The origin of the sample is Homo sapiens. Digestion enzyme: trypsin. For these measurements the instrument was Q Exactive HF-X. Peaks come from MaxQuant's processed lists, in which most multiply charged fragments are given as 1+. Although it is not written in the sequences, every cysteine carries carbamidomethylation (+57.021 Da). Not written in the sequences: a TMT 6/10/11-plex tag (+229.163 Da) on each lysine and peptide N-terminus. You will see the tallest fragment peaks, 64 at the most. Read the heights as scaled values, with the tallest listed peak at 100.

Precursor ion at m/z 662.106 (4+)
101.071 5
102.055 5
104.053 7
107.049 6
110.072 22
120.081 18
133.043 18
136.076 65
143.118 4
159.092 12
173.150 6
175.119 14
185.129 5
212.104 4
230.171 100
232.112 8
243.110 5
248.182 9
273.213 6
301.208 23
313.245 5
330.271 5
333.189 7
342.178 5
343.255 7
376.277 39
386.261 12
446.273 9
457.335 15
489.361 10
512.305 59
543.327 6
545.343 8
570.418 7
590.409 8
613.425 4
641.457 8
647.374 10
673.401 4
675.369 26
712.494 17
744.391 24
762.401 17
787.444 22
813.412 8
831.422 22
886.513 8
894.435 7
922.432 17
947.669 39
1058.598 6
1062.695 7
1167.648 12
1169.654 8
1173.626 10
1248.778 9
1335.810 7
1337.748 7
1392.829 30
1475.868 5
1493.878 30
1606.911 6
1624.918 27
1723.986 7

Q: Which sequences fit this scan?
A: APNYSCVMTGSWDKTLK
Chance of being right: 0.99

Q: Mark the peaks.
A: 104.053 imm M, 133.043 imm C(cam), 136.076 imm Y, 159.092 imm W, 212.104 int PN, 230.171 whole tag, 273.213 a1+, 301.208 b1+, 376.277 y1+, 489.361 y2+, 512.305 b3+, 590.409 y3+, 647.374 a4+, 675.369 b4+, 744.391 b5-H2O+, 762.401 b5+, 894.435 a6+, 922.432 b6+, 947.669 y4+, 1062.695 y5+, 1248.778 y6+, 1335.810 y7+, 1392.829 y8+, 1475.868 y9-H2O+, 1493.878 y9+, 1606.911 y10-H2O+, 1624.918 y10+, 1723.986 y11+

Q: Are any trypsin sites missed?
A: 1 found, after K14.

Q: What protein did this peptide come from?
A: mRNA export factor RAE1 (RAE1, P78406), residues 138 to 154.